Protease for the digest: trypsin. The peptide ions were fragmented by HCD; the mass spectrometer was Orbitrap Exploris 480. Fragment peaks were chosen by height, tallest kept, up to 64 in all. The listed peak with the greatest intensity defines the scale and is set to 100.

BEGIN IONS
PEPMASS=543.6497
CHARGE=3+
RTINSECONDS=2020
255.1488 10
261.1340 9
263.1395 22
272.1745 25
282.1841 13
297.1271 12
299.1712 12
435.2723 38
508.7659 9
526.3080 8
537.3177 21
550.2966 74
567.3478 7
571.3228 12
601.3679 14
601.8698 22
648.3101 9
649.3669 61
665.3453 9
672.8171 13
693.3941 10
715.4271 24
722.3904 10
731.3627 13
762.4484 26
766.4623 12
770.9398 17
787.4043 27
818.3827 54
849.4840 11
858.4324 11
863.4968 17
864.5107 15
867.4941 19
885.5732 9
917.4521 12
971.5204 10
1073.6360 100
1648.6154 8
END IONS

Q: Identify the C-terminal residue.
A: It is arginine (R).

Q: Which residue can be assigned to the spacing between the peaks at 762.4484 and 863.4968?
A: Gap 101.0484: threonine (T), residue mass 101.0477.

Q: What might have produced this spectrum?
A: AQVEKPLTLVDLFR (prob. 99%)

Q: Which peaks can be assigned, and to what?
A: y3+ at 435.2723 | y4+ at 550.2966 | y5+ at 649.3669 | y6+ at 762.4484 | y7+ at 863.4968 | y9+ at 1073.6360 | y9++ at 537.3177 | y10++ at 601.3679 | y12++ at 715.4271 | b3+ at 299.1712 | b8+ at 867.4941 | y13-NH3++ at 770.9398 | b8-H2O+ at 849.4840

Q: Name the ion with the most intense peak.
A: m/z 1073.6360 is y9+: the last 9 residues (PLTLVDLFR), charge 1+.

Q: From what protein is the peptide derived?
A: Non-ribosomal peptide synthetase (MXAN_2796, Q1D8L0), residues 1498 to 1511.

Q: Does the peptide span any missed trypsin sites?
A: No missed sites.

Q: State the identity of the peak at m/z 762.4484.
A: You are looking at y6+ at m/z 762.4484, which corresponds to the last 6 residues (LVDLFR), charge 1+.